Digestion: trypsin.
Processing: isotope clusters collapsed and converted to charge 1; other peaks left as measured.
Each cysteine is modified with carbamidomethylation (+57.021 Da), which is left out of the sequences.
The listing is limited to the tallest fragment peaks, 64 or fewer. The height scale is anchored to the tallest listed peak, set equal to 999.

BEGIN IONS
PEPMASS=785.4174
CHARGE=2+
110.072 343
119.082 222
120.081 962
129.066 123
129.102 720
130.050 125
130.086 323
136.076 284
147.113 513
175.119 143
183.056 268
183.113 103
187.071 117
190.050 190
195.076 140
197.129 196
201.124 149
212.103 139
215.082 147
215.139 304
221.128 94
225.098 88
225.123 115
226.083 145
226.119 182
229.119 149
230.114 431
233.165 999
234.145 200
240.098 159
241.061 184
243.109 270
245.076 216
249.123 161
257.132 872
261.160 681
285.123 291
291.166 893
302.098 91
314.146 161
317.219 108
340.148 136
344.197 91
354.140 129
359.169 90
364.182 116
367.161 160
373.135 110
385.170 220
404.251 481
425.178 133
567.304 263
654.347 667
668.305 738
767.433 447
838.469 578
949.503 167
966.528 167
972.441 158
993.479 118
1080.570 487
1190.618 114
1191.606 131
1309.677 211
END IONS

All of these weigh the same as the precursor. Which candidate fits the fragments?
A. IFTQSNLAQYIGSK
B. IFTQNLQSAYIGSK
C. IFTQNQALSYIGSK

C

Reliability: 99%
Peaks accounted for:
  147.113 y1
  234.145 y2
  291.166 y3
  404.251 y4
  654.347 y6
  767.433 y7
  838.469 y8
  966.528 y9
  1080.570 y10
  1309.677 y12
  261.160 b2
  129.102 y1-H2O
  130.086 y1-NH3
  949.503 y9-NH3
  1190.618 y11-H2O
  1191.606 y11-NH3
  344.197 b3-H2O
  233.165 a2
  183.113 int. LS-H2O
  201.124 int. LS
  212.103 int. TQ-H2O
  221.128 int. FT-CO
  230.114 int. TQ
  243.109 int. QN
  249.123 int. FT
  314.146 int. NQA
  120.081 immonium F
  136.076 immonium Y